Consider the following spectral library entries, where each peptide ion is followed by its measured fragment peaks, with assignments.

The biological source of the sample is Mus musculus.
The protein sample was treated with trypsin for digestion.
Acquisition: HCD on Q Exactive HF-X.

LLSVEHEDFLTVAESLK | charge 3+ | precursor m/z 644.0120
136.076 (715)
145.097 (456)
173.092 (283)
175.119 (293)
193.098 (271)
199.181 (999) (a2)
201.123 (138) (internal LS)
227.176 (275) (b2)
235.120 (292)
260.197 (113) (y2)
267.109 (151) (internal EH)
270.109 (117)
341.146 (50)
346.174 (42)
347.229 (212) (y3)
382.136 (45) (internal HED)
383.230 (51)
394.171 (65)
421.177 (68)
425.216 (44)
453.209 (99) (internal SVEH)
458.263 (40) (y4-H2O)
476.274 (164) (y4)
480.247 (44)
538.302 (103)
547.309 (505) (y5)
564.329 (94)
582.245 (107)
584.337 (61)
626.368 (277)
627.351 (325)
734.359 (200)
747.425 (507) (y7)
750.874 (86)
755.404 (93)
806.446 (236)
852.428 (434) (y15 2+)
877.489 (413)
908.971 (120) (y16 2+)
923.447 (133) (b8)
957.433 (141)
976.559 (290)
1007.581 (78) (y9)
1040.469 (87)
1042.517 (77) (a9)
1070.516 (233) (b9)
1089.649 (111)
1122.607 (131) (y10)
1139.537 (43)
1141.554 (46)
1157.558 (41)
1183.611 (33) (b10)
1217.698 (70)
1251.652 (128) (y11)
1252.642 (129)
1266.647 (47) (b11-H2O)
1346.737 (48)
1388.696 (41) (y12)
Est. probability: 0.99